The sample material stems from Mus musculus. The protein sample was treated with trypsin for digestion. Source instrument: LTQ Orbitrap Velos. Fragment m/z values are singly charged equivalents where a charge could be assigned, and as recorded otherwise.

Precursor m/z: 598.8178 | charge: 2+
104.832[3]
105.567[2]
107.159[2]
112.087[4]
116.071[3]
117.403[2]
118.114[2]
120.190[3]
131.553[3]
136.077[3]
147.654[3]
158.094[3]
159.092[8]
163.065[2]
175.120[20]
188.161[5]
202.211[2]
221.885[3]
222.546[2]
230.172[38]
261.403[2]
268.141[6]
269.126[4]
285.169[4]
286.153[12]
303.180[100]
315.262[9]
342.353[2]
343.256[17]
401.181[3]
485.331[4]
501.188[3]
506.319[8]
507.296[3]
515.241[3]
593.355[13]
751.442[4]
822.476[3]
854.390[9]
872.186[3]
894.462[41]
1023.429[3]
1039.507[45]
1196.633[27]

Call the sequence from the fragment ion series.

Precursor at m/z 598.8178 and 2+, hence neutral mass 1195.621 Da.

y-ion ladder, read starting at the C-terminus, from H2O plus a proton (19.018):
y1 175.120: +156.102 = R
y2 303.180: +128.060 = Q
y? 854.390: +551.210 = a gap, not read here
Last y ion to whole peptide (MH+): 342.24 = L/I with the terminal +229.16

The b series is read from the N-terminus and starts from a proton (1.007):
b1 343.256: +342.249 = L/I with the terminal +229.16
b2 506.319: +163.063 = Y
b3 593.355: +87.036 = S
b5 894.462: +301.107 = perhaps D + W (order unknown)
MH+ - H2O - last b ion: 284.16 = perhaps Q + R (order unknown)

Combined: [TMT6plex]-LYS<gap 301.107>QR. These steps give only the mass of each gap. L = Leu or Ile.

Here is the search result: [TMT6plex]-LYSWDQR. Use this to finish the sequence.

The gap of 301.107 is WD, calculated 301.106.
The peptide's calculated mass is 1195.619 Da.

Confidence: high
Assignments: imm. R-NH3 (112.087), imm. Y (136.077), y1-NH3 (158.094), imm. W (159.092), y1 (175.120), whole tag (230.172), y2-H2O (285.169), y2-NH3 (286.153), y2 (303.180), a1 (315.262), b1 (343.256), y3-NH3 (401.181), b2 (506.319), b3 (593.355), y6 (854.390), b5 (894.462), parent (1196.633)